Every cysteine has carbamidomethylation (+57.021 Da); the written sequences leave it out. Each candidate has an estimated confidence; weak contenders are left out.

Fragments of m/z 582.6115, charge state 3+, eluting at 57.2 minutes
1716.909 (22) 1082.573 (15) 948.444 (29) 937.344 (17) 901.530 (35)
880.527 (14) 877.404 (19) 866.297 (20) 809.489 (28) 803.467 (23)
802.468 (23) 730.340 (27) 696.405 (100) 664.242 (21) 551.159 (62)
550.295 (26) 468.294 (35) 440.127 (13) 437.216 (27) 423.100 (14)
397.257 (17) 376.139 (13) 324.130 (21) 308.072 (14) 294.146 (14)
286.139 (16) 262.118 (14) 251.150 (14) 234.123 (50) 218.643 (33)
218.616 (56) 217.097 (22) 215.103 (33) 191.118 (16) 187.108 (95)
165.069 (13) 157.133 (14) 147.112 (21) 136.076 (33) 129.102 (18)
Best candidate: M[Oxidation]CDQISDAILDAHLK
Confidence: near certain, 99%
PTMs: oxidation on M1 | Formula: C72H120N20O26S2 | Calculated monoisotopic mass: 1744.8124 Da | Explained intensity: 40% | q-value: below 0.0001 | Measured neutral mass: 1744.813 Da
Interpreted peaks: y1-H2O (129.102), y1 (147.112), b2 (308.072), DAH internal (324.130), y3 (397.257), b3 (423.100), LDAH internal (437.216), y4 (468.294), b4 (551.159), b5 (664.242), y6 (696.405), y7 (809.489), b7 (866.297), y8 (880.527), b8 (937.344), y10 (1082.573)

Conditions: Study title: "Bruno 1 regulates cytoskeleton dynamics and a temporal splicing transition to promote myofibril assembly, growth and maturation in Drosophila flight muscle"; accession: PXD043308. Sample: Drosophila melanogaster. Recorded for this sample: material: flight muscle. Peptides were generated by digestion with trypsin. How were the spectra acquired? On Q Exactive HF, using HCD.